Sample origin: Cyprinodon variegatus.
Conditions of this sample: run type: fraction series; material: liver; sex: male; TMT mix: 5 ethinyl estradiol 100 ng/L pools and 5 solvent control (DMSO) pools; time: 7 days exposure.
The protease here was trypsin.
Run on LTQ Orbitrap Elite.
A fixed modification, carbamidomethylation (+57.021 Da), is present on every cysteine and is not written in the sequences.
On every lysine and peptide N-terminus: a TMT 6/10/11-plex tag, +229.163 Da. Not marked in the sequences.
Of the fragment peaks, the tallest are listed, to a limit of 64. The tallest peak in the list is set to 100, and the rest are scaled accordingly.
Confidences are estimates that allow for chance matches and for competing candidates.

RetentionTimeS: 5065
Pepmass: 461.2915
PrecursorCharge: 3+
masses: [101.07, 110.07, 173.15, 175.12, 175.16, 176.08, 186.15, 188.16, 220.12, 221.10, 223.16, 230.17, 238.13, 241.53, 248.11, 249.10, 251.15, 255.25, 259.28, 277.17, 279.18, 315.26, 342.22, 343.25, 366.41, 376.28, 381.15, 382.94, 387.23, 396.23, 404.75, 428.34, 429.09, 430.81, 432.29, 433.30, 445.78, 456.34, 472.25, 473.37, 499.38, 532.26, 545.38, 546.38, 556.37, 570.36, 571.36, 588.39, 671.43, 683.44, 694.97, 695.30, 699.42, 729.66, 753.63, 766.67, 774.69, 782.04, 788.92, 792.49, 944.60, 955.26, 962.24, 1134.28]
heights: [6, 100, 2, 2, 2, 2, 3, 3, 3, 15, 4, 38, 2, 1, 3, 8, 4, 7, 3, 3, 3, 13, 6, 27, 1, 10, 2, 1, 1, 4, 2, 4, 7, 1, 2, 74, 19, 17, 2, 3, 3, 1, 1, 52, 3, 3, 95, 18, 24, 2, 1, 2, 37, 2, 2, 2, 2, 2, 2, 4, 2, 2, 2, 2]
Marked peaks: y1 at 376.28, y2 at 433.30, y3 at 546.38, y4 at 683.44, y4++ at 342.22, b1 at 343.25, b2 at 456.34, b3 at 571.36, b4 at 699.42, a1 at 315.26, a2 at 428.34, a4 at 671.43, HL-CO internal at 223.16, HL internal at 251.15, DQH internal at 381.15, immonium Q at 101.07, immonium H at 110.07, cleaved tag at 230.17
Assignment: LIDQHLGK
Match confidence: confident, 99%
Modified residues: only the fixed ones
Precursor error: +2.3 ppm
Bonds covered: 7 of 7
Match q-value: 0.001
Observed mass: 1380.853 Da
Residues the ladder does not order: none